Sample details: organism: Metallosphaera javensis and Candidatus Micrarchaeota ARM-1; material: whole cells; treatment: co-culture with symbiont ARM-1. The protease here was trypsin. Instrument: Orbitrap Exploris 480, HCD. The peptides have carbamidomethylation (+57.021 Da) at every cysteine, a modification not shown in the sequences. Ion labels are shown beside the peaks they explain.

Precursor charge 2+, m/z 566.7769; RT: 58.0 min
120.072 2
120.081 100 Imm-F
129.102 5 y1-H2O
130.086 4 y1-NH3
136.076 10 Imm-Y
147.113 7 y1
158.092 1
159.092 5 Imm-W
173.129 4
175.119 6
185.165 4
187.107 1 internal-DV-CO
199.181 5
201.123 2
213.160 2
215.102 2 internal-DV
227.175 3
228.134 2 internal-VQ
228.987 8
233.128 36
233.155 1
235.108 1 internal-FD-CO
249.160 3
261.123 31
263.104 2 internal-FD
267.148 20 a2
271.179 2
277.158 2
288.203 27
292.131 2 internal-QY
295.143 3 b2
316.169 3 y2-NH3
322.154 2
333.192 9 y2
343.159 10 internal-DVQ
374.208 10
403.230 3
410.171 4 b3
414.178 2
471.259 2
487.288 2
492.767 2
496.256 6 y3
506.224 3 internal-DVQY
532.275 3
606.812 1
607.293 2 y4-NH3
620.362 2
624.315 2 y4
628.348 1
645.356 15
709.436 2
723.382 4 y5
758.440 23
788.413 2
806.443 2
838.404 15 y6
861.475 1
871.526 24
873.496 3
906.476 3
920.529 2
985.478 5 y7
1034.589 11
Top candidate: FFDVQYWK
Reliability: very strong
Modifications: none | Elemental formula: C58H73N11O13 | Theoretical neutral mass: 1131.5389 Da | Matched intensity: 47% | Backbone bonds with an ion: 7 of 7 | Observed mass: 1131.539 Da | Order not fixed by the main ion series: none